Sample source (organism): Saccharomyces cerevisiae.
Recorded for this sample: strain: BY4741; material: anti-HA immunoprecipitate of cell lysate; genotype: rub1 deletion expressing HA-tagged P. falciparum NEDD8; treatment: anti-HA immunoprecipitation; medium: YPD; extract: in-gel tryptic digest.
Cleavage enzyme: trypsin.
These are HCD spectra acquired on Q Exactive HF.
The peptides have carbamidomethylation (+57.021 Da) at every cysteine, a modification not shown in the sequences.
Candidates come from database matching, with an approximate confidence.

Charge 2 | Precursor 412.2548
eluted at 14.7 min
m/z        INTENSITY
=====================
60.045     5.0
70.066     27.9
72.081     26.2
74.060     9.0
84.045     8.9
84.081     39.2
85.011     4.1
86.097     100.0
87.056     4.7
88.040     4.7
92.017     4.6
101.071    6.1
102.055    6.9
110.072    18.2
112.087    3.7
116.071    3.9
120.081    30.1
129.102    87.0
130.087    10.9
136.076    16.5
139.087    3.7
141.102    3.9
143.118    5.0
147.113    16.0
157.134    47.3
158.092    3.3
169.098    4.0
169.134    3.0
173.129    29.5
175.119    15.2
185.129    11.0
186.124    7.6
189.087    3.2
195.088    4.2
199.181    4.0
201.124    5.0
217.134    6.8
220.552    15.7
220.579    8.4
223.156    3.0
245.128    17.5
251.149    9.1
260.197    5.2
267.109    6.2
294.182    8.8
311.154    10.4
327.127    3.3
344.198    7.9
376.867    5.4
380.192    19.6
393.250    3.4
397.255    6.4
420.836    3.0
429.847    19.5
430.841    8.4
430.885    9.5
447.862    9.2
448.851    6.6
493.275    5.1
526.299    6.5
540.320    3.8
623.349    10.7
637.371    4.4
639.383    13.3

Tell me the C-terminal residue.
Lysine, i.e. K.

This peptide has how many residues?
It contains 7 residues.

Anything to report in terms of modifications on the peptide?
No, there is none to report.

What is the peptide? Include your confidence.
ALLEHLK (near certain)

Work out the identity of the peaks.
imm L/I 86.097, y_1-H2O 129.102, a_2 157.134, imm K-NH3 84.081, LEH internal 380.192, imm H 110.072, y_1 147.113, y_5 639.383, b_2 185.129, y_1-NH3 130.087, imm E-H2O 84.045, imm E 102.055, y_4 526.299, y_3 397.255, y_2 260.197, LLEH internal 493.275

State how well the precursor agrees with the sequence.
Error -1.6 ppm vs. calculated m/z 412.2554.

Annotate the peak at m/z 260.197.
What appears at m/z 260.197 is y_2, namely the last 2 residues (LK), charge 1+.

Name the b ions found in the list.
b2.